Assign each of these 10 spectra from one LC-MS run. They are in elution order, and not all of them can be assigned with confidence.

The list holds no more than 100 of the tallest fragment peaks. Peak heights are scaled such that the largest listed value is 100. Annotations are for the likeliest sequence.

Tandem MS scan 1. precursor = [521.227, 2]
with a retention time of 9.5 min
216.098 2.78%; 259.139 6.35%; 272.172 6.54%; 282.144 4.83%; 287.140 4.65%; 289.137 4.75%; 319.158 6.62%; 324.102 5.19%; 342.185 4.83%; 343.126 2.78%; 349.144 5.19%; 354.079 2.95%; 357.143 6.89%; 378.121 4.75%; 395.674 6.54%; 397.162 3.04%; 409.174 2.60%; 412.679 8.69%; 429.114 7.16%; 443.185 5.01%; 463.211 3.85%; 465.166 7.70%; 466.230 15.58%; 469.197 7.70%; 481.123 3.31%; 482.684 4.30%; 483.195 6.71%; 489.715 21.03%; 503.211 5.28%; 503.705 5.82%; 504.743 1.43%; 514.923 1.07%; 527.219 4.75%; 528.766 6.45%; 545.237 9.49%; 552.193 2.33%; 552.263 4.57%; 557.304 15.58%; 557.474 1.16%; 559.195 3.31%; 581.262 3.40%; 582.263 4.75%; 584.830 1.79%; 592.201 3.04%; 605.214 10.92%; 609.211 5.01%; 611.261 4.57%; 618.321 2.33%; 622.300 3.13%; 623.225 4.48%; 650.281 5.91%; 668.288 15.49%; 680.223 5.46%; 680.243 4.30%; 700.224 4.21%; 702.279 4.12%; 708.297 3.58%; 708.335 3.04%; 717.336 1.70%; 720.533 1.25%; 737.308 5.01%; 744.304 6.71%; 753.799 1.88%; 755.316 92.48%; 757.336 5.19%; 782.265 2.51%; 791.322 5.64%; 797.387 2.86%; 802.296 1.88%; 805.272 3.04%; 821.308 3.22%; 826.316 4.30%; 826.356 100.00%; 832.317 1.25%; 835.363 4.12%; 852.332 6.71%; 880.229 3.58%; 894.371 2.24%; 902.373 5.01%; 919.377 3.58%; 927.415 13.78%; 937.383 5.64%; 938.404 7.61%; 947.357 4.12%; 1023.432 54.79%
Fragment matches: y3+ = 319.158 | y4+ = 466.230 | y5+ = 581.262 | y6+ = 668.288 | y7+ = 755.316 | y8+ = 826.356 | y9+ = 927.415 | b2+ = 216.098 | b3+ = 287.140 | y6-H2O+ = 650.281 | y7-H2O+ = 737.308 | b4-NH3+ = 357.143 | b5-H2O+ = 443.185 | b6-NH3+ = 559.195 | b8-NH3+ = 821.308 | a3+ = 259.139 | int(SDFD) = 465.166
Sequence: NTASSDFDGK (prob. 99%)
Chemical formula: C42H64N12O19; Cleavages seen: 7 of 9; From protein: TonB-linked outer membrane protein, SusC/RagA family (SAMN05444388_102529, A0A1M5JH18); Location: 57-66

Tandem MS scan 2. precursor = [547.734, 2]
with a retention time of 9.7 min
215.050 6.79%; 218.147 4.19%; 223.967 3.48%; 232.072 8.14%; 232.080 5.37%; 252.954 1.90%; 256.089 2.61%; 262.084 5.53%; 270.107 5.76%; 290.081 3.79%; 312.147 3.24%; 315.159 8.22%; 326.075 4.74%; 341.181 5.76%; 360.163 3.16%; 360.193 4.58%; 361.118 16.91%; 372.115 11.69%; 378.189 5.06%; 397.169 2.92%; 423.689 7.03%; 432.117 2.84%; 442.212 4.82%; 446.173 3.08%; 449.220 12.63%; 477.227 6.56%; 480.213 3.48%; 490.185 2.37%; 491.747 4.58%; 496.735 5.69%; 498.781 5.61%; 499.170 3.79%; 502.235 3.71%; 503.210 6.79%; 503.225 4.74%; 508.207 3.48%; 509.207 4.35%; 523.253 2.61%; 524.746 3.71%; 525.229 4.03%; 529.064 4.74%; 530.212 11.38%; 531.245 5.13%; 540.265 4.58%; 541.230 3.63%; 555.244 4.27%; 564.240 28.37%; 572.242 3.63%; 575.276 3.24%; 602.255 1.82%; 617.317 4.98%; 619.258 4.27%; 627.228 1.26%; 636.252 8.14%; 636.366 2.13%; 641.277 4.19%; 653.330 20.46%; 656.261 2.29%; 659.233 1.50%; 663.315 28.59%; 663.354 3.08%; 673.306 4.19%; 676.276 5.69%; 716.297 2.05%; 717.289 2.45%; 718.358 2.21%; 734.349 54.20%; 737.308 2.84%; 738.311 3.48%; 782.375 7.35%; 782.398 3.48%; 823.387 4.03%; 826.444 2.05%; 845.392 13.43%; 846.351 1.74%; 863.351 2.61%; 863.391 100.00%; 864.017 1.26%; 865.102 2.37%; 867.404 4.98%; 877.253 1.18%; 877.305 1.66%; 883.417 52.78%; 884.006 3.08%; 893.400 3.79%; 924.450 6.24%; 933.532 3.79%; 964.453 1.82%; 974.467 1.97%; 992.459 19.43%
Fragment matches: y2+ = 218.147 | y4+ = 449.220 | y5+ = 564.240 | y6+ = 663.315 | y7+ = 734.349 | y8+ = 863.391 | b2+ = 232.072 | b3+ = 361.118 | b7+ = 717.289 | b8+ = 877.305 | y8-H2O+ = 845.392 | y8-NH3+ = 846.351 | y8-NH3++ = 423.689 | y9-H2O++ = 503.210 | int(C[+57.0215]E-CO) = 262.084 | int(C[+57.0215]E) = 290.081 | int(VDAC[+57.0215]) = 446.173
Sequence: AC[+57.0215]EAVDAC[+57.0215]AK (prob. 99%)
Chemical formula: C42H71N13O17S2; Cleavages seen: 7 of 9; From protein: 2,3-bisphosphoglycerate-independent phosphoglycerate mutase (gpmI, A5FJ26); Location: 413-422

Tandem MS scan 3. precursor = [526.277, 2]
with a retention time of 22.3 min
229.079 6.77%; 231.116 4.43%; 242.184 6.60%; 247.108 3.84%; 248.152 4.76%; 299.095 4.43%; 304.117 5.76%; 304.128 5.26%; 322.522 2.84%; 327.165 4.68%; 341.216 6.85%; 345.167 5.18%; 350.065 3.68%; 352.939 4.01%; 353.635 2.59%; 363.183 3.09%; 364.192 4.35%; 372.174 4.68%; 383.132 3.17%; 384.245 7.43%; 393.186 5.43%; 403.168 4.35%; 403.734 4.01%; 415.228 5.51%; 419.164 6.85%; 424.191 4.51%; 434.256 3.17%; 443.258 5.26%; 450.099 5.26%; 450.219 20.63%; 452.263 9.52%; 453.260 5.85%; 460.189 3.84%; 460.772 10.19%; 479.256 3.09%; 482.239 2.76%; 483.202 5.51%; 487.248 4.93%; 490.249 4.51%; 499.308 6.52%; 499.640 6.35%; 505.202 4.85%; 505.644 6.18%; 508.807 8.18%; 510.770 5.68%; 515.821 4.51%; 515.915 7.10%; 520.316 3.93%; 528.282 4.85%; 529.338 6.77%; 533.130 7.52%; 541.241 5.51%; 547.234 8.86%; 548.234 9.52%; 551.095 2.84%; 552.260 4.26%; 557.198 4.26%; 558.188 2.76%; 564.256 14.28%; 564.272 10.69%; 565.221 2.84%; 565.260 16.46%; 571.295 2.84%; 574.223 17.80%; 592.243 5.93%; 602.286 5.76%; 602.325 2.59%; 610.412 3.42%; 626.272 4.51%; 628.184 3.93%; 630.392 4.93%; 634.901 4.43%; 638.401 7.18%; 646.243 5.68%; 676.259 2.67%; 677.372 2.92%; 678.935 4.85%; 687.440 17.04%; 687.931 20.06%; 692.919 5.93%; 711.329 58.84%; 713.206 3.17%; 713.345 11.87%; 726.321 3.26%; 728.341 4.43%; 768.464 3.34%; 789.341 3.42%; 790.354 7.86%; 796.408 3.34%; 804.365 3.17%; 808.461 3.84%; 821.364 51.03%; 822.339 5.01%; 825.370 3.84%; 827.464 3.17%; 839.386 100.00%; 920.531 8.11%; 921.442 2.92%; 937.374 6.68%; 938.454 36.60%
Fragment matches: y6+ = 711.329 | y7+ = 839.386 | y8+ = 938.454 | b3+ = 341.216 | y7-H2O+ = 821.364 | y8-NH3+ = 921.442
Sequence: IVQSYDQAK (prob. 65%)

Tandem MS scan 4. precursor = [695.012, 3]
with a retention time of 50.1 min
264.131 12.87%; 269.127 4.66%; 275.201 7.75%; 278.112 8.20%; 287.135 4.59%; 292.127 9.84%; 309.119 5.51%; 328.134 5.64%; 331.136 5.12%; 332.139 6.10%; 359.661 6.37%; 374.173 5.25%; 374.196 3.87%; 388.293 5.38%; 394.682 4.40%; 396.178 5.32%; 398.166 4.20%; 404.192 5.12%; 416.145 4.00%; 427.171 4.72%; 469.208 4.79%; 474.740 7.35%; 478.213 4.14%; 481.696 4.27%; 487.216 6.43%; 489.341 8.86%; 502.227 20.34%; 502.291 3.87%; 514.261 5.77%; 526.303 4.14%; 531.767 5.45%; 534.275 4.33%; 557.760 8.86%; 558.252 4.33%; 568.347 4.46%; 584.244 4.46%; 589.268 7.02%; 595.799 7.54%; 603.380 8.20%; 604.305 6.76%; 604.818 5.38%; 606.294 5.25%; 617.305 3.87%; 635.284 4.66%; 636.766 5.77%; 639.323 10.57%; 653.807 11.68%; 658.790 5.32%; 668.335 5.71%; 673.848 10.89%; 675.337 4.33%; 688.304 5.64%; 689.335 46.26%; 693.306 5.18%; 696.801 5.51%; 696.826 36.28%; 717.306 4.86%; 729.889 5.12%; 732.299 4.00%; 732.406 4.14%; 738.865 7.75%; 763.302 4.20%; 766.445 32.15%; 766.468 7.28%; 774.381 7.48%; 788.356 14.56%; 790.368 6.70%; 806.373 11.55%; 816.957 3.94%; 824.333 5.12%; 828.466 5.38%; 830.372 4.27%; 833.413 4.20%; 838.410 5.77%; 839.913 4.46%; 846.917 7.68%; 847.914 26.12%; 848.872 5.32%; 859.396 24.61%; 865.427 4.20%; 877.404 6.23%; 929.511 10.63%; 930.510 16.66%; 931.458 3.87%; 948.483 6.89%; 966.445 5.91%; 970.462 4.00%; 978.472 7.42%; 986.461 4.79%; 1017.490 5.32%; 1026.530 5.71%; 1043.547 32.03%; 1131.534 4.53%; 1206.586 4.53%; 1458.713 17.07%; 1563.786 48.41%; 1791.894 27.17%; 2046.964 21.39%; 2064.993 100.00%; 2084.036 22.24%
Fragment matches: y3+ = 388.293 | y4+ = 489.341 | y5+ = 603.380 | y6+ = 766.445 | y7+ = 929.511 | y8+ = 1043.547 | y10++ = 639.323 | y12++ = 738.865 | y13+ = 1563.786 | y14++ = 846.917 | y15+ = 1791.894 | b2+ = 292.127 | b7+ = 806.373 | b8+ = 877.404 | y8-NH3+ = 1026.530 | y12-H2O+ = 1458.713 | y14-NH3++ = 838.410 | b3-NH3+ = 374.173 | b4-H2O+ = 502.227 | b5-H2O+ = 589.268 | b7-H2O+ = 788.356 | b8-H2O+ = 859.396 | a2+ = 264.131 | p-NH3+++ = 689.335 | int(SQA-H2O) = 269.127 | int(SQA) = 287.135
Sequence: QYVESQAAYNYYNTLKK (prob. 99%)
Chemical formula: C95H139N23O30; Cleavages seen: 12 of 16; From protein: Hypothetical lipoprotein (Fjoh_1436, A5FJZ6); Location: 250-266

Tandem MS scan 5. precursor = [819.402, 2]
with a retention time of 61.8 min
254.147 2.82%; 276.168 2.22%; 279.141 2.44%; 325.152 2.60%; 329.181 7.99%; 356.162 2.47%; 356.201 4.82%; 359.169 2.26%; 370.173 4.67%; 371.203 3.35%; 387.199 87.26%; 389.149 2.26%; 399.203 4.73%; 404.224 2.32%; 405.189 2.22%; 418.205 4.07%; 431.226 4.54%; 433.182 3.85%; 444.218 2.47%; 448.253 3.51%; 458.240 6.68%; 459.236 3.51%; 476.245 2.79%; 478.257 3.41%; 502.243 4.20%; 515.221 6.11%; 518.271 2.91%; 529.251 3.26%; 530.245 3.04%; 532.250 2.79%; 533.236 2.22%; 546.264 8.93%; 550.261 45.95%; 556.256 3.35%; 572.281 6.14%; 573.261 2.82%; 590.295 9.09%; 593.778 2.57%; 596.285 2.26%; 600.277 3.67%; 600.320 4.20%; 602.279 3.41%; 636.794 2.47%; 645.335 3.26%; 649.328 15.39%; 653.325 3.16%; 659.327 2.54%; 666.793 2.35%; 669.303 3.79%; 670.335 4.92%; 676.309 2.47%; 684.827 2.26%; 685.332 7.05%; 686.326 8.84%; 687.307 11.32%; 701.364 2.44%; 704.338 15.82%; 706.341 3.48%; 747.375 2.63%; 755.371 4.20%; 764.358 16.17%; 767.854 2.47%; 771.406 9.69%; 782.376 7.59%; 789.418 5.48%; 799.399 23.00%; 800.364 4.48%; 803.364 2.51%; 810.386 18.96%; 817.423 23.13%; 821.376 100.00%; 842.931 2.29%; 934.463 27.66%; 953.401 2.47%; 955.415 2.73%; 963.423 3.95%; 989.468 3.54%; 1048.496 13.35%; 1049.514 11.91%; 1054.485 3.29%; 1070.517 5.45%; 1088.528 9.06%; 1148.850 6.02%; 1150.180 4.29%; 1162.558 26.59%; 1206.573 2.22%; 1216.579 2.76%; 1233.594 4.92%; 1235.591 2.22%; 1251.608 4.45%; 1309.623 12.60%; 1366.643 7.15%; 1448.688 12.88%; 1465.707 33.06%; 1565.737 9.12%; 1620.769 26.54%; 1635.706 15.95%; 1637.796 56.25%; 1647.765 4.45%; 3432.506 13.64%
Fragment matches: y3+ = 387.199 | y4+ = 550.261 | y5+ = 649.328 | y6+ = 764.358 | y7+ = 821.376 | y8+ = 934.463 | y9+ = 1048.496 | y10+ = 1162.558 | y11+ = 1309.623 | y12+ = 1366.643 | y13+ = 1465.707 | b4+ = 329.181 | b5+ = 476.245 | b6+ = 590.295 | b7+ = 704.338 | b8+ = 817.423 | b10+ = 989.468 | b11+ = 1088.528 | b12+ = 1251.608 | y3-NH3+ = 370.173 | y4-H2O+ = 532.250 | y4-NH3+ = 533.236 | y7-H2O+ = 803.364 | y13-NH3+ = 1448.688 | b3-H2O+ = 254.147 | b5-H2O+ = 458.240 | b6-H2O+ = 572.281 | b6-NH3+ = 573.261 | b7-H2O+ = 686.326 | b7-NH3+ = 687.307 | b8-H2O+ = 799.399 | b11-H2O+ = 1070.517 | b12-H2O+ = 1233.594 | a5+ = 448.253 | p-H2O++ = 810.386 | p+ = 1637.796 | int(GFNN) = 433.182
Sequence: ATVGFNNIGDVYPDR (prob. 99%)
Chemical formula: C72H108N20O24; Cleavages seen: 11 of 14; From protein: Iron complex outermembrane recepter protein (SAMN05444388_101451, A0A1M5GK54); Location: 881-895

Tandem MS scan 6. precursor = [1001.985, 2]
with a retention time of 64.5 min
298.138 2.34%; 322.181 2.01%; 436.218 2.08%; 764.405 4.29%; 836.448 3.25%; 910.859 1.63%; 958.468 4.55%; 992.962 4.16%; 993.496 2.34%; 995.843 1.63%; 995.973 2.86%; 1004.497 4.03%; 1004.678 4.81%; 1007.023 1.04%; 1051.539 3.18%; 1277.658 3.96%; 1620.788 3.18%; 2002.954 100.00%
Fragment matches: y6+ = 764.405 | y12+ = 1277.658 | y15+ = 1620.788 | y18++ = 958.468 | p+ = 2002.954
Sequence: SPPTPMDNIGGTATNINFR (prob. 90%)
Chemical formula: C85H135N25O29S; Cleavages seen: 4 of 18; From protein: RagB/SusD domain protein (Fjoh_4094, A5FCG9); Location: 609-627

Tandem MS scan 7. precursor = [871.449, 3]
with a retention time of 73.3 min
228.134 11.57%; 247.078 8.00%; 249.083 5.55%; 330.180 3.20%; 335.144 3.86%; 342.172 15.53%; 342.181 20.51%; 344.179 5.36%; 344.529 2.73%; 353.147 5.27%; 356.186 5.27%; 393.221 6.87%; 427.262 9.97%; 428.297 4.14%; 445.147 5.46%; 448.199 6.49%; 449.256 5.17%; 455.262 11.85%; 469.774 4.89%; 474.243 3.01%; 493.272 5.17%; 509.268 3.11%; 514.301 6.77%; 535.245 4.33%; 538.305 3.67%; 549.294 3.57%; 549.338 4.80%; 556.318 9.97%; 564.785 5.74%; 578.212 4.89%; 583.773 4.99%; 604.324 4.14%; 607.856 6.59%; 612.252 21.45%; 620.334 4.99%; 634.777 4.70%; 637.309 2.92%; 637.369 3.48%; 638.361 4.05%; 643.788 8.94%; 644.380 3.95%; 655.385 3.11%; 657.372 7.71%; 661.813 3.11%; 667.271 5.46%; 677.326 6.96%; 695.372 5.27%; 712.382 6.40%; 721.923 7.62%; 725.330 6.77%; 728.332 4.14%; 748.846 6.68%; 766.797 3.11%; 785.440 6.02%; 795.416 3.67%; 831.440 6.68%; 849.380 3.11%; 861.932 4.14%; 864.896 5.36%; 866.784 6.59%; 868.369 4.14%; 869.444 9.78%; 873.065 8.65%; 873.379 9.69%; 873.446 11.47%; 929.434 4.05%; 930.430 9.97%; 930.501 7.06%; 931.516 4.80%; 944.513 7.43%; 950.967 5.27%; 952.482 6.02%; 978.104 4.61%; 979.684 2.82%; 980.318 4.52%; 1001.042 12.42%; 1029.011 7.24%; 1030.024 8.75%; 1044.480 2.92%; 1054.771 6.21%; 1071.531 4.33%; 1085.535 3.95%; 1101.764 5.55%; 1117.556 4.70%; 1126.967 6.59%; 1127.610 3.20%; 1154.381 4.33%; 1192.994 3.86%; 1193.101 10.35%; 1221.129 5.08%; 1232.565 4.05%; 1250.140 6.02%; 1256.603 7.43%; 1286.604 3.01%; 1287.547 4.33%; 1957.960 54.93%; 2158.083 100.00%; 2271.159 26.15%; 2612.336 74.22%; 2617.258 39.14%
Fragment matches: y2+ = 335.144 | y4+ = 612.252 | y5+ = 725.330 | y7+ = 929.434 | y10++ = 643.788 | y12++ = 748.846 | y14++ = 869.444 | y15++ = 950.967 | y16+ = 1957.960 | y17++ = 1029.011 | y18+ = 2158.083 | y19+ = 2271.159 | y20++ = 1193.101 | y21++ = 1250.140 | b2+ = 228.134 | b3+ = 342.181 | b4+ = 455.262 | b5+ = 556.318 | b6+ = 655.385 | b14++ = 785.440 | b17++ = 944.513 | b18++ = 1001.042 | y10-H2O++ = 634.777 | b5-H2O+ = 538.305 | b6-H2O+ = 637.369 | b6-NH3+ = 638.361 | b7-NH3+ = 695.372 | b9-H2O++ = 493.272 | p+ = 2612.336
Sequence: INNITVGYKLPLNENGFINYC[+57.0215]R (prob. 99%)
Chemical formula: C117H182N32O34S; Cleavages seen: 15 of 21; From protein: TonB-linked outer membrane protein, SusC/RagA family (SAMN05444388_10450, A0A1M5M556); Location: 926-947

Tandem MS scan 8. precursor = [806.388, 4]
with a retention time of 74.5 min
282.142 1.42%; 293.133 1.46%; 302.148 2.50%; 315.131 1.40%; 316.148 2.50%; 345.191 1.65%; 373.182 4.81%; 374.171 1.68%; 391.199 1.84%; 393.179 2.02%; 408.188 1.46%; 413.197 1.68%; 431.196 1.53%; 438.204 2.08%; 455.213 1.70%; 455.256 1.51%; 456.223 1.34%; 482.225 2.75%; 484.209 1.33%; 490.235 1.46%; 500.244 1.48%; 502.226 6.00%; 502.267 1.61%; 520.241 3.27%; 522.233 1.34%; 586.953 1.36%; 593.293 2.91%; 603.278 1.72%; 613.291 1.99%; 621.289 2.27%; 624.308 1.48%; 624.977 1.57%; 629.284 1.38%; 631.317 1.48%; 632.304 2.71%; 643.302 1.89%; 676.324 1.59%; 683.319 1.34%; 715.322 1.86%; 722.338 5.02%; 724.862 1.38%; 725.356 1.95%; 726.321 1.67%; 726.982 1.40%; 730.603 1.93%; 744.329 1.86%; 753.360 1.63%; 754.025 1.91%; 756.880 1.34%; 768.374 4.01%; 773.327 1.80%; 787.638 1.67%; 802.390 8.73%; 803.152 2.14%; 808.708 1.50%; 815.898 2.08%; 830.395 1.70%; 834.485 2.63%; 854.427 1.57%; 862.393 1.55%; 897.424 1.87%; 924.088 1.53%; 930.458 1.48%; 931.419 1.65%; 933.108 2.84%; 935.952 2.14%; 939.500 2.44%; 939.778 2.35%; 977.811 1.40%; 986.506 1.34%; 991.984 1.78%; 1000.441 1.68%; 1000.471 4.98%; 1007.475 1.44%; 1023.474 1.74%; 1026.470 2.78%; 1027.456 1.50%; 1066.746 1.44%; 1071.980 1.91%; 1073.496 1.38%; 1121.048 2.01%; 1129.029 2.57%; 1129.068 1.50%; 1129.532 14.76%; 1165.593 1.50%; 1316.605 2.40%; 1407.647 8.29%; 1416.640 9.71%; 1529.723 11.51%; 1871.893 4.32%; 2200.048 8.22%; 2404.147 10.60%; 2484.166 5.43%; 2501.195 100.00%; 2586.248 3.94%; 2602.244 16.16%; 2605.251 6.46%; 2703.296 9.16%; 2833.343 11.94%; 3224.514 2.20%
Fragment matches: y6+ = 631.317 | y7+ = 768.374 | y8+ = 897.424 | y9+ = 1026.470 | y11++ = 643.302 | y12+ = 1416.640 | y13+ = 1529.723 | y16++ = 935.952 | y16+++ = 624.308 | y17++ = 1000.471 | y19+ = 2200.048 | y21+ = 2404.147 | y22+ = 2501.195 | y23+ = 2602.244 | y24+ = 2703.296 | y26+++ = 977.811 | b4+ = 391.199 | b5+ = 520.241 | b6+ = 621.289 | b7+ = 722.338 | b10+ = 1023.474 | y22-NH3+ = 2484.166 | b5-H2O+ = 502.226 | b6-H2O+ = 603.278 | a6+ = 593.293 | int(PFG) = 302.148 | int(EGQ) = 315.131 | int(PFGSI) = 502.267
Sequence: GFSVETTPFGSIENQVIMMKEEHAAEGQR (prob. 99%)
Chemical formula: C138H216N38O47S2; Cleavages seen: 16 of 28; From protein: Regulator of cell morphogenesis and NO signaling (SAMN05444388_11232, A0A1M6ZMF3); Location: 154-182

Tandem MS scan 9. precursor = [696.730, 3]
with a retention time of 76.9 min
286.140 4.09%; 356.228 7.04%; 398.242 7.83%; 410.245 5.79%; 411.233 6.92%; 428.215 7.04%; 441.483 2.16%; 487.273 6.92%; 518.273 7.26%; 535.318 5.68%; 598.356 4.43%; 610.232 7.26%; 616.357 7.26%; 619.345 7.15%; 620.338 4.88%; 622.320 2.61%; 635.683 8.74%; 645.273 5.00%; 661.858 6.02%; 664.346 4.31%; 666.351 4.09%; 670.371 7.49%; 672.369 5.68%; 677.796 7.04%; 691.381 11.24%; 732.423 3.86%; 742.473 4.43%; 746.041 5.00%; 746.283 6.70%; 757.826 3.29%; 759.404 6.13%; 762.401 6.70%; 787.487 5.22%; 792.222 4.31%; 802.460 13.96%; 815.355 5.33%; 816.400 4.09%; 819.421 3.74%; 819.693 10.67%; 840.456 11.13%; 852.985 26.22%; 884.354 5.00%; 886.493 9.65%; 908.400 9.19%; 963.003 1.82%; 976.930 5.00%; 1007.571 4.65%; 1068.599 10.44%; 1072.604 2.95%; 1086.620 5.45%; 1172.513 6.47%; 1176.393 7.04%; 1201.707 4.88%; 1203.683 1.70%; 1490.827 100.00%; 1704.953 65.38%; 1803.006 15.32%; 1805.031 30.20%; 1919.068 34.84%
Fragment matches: y5+ = 619.345 | y6+ = 732.423 | y12+ = 1490.827 | y13++ = 802.460 | y14+ = 1704.953 | y14++ = 852.985 | b6+ = 598.356 | y17-NH3++ = 1007.571 | b8-H2O+ = 840.456 | b12-NH3++ = 670.371 | int(PYKEQI) = 759.404
Sequence: GLNVTIPYKEQIIPFLDK (prob. 90%)
Chemical formula: C99H158N22O27; Cleavages seen: 5 of 17; From protein: Shikimate dehydrogenase (SAMN05444388_105337, A0A1M5PDT7); Location: 62-79

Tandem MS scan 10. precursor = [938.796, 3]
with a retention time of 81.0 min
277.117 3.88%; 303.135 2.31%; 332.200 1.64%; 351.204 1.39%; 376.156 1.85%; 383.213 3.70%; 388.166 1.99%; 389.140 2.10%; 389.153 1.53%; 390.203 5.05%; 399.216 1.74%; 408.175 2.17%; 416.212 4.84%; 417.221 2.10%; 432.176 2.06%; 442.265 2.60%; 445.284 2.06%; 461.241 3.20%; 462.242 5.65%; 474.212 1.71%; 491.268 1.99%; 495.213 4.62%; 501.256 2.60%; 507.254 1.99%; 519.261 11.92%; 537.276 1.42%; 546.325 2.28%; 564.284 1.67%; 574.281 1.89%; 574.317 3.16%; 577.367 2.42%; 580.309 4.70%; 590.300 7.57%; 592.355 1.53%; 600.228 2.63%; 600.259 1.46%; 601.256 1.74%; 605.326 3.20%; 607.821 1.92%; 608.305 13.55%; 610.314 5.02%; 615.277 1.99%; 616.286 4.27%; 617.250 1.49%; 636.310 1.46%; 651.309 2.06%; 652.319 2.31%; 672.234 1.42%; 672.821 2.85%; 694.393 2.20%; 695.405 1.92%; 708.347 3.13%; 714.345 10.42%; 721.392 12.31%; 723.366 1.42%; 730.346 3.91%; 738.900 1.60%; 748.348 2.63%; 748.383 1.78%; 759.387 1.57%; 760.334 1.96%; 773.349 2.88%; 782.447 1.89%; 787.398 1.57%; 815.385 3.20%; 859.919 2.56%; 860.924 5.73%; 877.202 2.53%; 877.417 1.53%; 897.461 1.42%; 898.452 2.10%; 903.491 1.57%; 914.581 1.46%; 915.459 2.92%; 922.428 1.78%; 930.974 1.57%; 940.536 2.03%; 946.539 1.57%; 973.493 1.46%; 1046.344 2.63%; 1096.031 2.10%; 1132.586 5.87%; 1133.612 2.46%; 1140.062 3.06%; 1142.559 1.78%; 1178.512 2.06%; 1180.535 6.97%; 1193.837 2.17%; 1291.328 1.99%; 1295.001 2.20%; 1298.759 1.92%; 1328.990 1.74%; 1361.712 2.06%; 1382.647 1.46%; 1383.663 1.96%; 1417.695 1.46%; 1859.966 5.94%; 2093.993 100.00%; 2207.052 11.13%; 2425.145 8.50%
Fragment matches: y3+ = 383.213 | y10+ = 1180.535 | y16++ = 859.919 | y19+ = 2093.993 | y20+ = 2207.052 | y22+ = 2425.145 | b2+ = 277.117 | b3+ = 390.203 | b4+ = 537.276 | b5+ = 608.305 | b6+ = 721.392 | b4-H2O+ = 519.261 | b5-H2O+ = 590.300 | a5+ = 580.309 | int(PYDPAA) = 615.277
Sequence: EFIFAIPYDPAAVTVGFNGQMYHAR (prob. 90%)
Chemical formula: C132H188N32O35S; Cleavages seen: 8 of 24; From protein: RagB/SusD domain protein (Fjoh_3126, A5FF76); Location: 270-294

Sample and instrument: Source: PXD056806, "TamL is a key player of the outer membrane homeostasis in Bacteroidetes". The analysed material came from Flavobacterium johnsoniae. Conditions of this sample: medium: CYE medium. Proteolysis: trypsin. Spectrometer: timsTOF Pro.